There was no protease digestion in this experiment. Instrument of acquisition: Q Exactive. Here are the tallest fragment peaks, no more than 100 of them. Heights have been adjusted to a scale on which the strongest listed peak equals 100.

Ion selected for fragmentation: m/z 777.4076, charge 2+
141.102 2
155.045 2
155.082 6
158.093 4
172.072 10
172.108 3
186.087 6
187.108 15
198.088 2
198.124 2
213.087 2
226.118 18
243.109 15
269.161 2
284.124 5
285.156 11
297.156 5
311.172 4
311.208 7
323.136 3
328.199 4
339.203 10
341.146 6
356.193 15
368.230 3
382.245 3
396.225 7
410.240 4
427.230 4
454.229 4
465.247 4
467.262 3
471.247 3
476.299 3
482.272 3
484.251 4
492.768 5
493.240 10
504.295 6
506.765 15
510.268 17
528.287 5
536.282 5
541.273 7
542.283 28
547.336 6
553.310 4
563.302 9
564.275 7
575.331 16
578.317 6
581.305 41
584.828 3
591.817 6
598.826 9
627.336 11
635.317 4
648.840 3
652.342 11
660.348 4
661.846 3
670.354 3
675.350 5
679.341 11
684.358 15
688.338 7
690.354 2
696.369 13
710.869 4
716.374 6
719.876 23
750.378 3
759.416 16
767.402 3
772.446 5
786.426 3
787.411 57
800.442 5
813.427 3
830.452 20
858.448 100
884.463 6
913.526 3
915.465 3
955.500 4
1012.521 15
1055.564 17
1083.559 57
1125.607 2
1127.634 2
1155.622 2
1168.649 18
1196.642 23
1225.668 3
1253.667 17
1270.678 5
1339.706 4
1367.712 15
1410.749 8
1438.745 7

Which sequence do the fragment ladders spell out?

A neutral mass of 1552.801 Da follows from the precursor at m/z 777.4076 with charge 2+.

Series: y; read from: C-terminus; start: water plus a proton (19.018):
y2 187.108: +168.090 = possibly A + P
y? 696.369: +509.261 = a gap (residues unknown)
y? 767.402: +71.033 = A
From the final y ion to the full peptide (MH+): 786.41 = a gap (residues unknown)

b ions: N-terminus first, starting mass one proton (1.007):
b? 284.124: +283.117 = possibly P + W
b? 541.273: +257.149 = possibly E + K, or R + T
b? 688.338: +147.065 = F
b? 787.411: +99.073 = V
b? 858.448: +71.037 = A
b? 955.500: +97.052 = P
b? 1012.521: +57.021 = G
b? 1083.559: +71.038 = A
b? 1196.642: +113.083 = L/I
b? 1253.667: +57.025 = G
b? 1367.712: +114.045 = N
b? 1438.745: +71.033 = A
From the end of the b ladder to the whole peptide (MH+, less water): 97.05 = P

These singly charged ions give only part of the sequence: (283.117 Da)(257.149 Da)FVAPGALGNAP. Leu and Ile weigh the same, so both are written L.

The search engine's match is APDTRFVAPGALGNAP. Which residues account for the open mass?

283.117 = APD (calculated 283.117)
257.149 = TR (calculated 257.149)
Calculated mass 1552.800 Da; observed 1552.801 Da.

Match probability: 99%
Identified fragments:
141.10,a2
155.08,int. PG
158.09,int. NA-CO
172.07,int. GN
186.09,int. NA
187.11,y2
213.09,int. PD
226.12,int. APG
243.11,int. GNA
284.12,b3
285.16,int. LGN
297.16,int. APGA
339.20,int. PGAL
341.15,y4-NH3
356.19,int. ALGN
396.23,int. PGALG
454.23,y5-NH3
504.30,int. TRFV
506.77,b10^2
510.27,int. PGALGN
541.27,b5
598.83,b12^2
627.34,b13^2
660.35,a6
675.35,b14-H2O^2
679.34,y8-NH3
684.36,b14^2
688.34,b6
696.37,y8
710.87,b15-H2O^2
716.37,int. PDTRFV
719.88,b15^2
750.38,y9-NH3
759.42,a7
767.40,y9
787.41,b7
830.45,a8
858.45,b8
955.50,b9
1012.52,b10
1055.56,a11
1083.56,b11
1168.65,a12
1196.64,b12
1225.67,a13
1253.67,b13
1339.71,a14
1367.71,b14
1410.75,a15
1438.75,b15